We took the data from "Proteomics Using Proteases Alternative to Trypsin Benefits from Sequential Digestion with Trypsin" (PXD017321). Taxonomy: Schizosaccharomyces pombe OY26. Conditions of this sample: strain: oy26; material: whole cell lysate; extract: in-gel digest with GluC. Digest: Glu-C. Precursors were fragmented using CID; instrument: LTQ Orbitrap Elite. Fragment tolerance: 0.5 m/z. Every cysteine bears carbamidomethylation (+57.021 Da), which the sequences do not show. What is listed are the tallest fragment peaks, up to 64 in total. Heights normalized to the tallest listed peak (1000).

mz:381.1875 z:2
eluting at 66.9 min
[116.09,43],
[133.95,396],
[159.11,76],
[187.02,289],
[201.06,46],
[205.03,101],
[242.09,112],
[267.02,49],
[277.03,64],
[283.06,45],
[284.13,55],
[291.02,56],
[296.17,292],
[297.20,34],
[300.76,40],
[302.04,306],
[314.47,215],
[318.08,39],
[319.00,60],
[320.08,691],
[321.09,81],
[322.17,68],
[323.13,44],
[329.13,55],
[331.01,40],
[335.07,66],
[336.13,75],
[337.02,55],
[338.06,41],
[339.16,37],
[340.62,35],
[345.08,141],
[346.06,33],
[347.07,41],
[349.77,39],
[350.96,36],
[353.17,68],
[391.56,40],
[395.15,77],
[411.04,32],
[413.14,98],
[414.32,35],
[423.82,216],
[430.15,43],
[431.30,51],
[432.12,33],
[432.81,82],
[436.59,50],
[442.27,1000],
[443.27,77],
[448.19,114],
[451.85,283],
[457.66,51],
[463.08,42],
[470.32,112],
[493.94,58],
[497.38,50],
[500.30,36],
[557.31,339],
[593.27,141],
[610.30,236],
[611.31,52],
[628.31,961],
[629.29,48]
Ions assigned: 133.95 -> y1 | 448.19 -> y4 | 201.06 -> b2 | 443.27 -> b4 | 500.30 -> b5 | 628.31 -> b6 | 116.09 -> y1-H2O | 430.15 -> y4-H2O | 296.17 -> b3-H2O | 610.30 -> b6-H2O | 629.29 -> b6 13C
Peptide matches:
1. SLLEGQD | 75%
Precursor neutral mass: 760.360 Da